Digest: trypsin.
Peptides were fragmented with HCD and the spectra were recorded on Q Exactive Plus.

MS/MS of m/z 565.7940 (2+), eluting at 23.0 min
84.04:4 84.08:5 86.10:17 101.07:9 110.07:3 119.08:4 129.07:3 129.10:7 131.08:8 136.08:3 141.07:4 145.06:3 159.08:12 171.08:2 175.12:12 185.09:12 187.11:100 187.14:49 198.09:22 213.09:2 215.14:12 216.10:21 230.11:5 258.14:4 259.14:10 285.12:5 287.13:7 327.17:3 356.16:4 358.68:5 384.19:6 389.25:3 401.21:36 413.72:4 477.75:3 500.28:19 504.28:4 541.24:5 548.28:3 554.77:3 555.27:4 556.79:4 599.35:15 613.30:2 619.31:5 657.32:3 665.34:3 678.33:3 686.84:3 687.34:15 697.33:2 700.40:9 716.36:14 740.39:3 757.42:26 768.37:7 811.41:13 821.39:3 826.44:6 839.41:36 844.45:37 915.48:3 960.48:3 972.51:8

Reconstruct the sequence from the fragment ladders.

Charge 2+ and m/z 565.7940 put the neutral mass of the precursor at 1129.573 Da.

y series, read from the C-terminus, beginning at water plus a proton (19.018):
y1 175.12: +156.10 = R
y3 401.21: +226.09 = a gap (could be E + P, in either order)
y4 500.28: +99.07 = V
y5 599.35: +99.07 = V
y6 700.40: +101.05 = T
y7 757.42: +57.02 = G
y8 844.45: +87.03 = S
y9 915.48: +71.03 = A
y10 972.51: +57.03 = G
End of the y ladder to MH+: 158.07 = a gap (could be A + S, or G + T, in either order)

The b-ion series, read from the N-terminus, with a start of 1.007 (one proton):
b2 159.08: +158.07 = a gap (could be A + S, or G + T, in either order)
b3 216.10: +57.02 = G
b4 287.13: +71.03 = A

Partial sequence: <158.07>GASGTVV<226.09>R.

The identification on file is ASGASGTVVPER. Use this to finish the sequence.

158.07: AS, 158.069 by calculation
226.09: PE, 226.095 by calculation
The peptide's calculated mass is 1129.573 Da.

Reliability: almost certain
Fragment matches:
175.12 → y1
401.21 → y3
500.28 → y4
599.35 → y5
700.40 → y6
757.42 → y7
844.45 → y8
915.48 → y9
972.51 → y10
159.08 → b2
216.10 → b3
287.13 → b4
384.19 → y3-NH3
740.39 → y7-NH3
826.44 → y8-H2O
413.72 → y8-H2O++
477.75 → y10-H2O++
141.07 → b2-H2O
198.09 → b3-H2O
356.16 → b5-H2O
613.30 → b8-H2O
131.08 → a2
259.14 → a4
556.79 → p-H2O++
101.07 → GA-CO internal
129.07 → GA internal
145.06 → SG internal
258.14 → GTV internal
84.04 → imm E-H2O